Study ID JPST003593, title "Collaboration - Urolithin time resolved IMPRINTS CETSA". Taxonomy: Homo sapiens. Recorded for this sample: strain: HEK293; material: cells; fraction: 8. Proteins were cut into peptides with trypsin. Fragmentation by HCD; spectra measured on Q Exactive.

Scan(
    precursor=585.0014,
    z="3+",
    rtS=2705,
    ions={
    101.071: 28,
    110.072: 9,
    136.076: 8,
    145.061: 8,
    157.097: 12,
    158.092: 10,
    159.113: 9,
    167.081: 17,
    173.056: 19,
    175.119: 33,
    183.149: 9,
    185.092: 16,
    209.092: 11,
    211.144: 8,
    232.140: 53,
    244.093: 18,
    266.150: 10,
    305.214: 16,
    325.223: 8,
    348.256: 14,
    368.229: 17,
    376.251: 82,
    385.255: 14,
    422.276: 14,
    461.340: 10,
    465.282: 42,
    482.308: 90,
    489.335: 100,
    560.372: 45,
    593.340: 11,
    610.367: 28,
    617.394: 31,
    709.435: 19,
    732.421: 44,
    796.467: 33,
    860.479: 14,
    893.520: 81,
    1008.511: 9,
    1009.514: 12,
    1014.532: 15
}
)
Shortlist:
1. (tmtpro)-ALAGDQPSVQPPLR (confidence 0.99)
Calculated monoisotopic mass: 1751.9855 Da; Error: -1.8 ppm; Bond coverage: 12 of 13; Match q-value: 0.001; Organism: Homo sapiens; Observed mass: 1751.982 Da
Fragment assignments: 101.071 (Imm-Q), 145.061 (GD-28 internal), 157.097 (PS-28 internal), 158.092 (y1-17), 167.081 (PS-18 internal), 173.056 (GD internal), 175.119 (y1), 183.149 (PL-28 internal), 185.092 (PS internal), 211.144 (PL internal), 244.093 (DQ internal), 305.214 (cleaved tag), 348.256 (a1), 368.229 (y3-17), 376.251 (b1), 385.255 (y3), 461.340 (a2), 465.282 (y4-17), 482.308 (y4), 489.335 (b2), 560.372 (b3), 593.340 (y5-17), 610.367 (y5), 617.394 (b4), 709.435 (y6), 732.421 (b5), 796.467 (y7), 860.479 (b6), 893.520 (y8)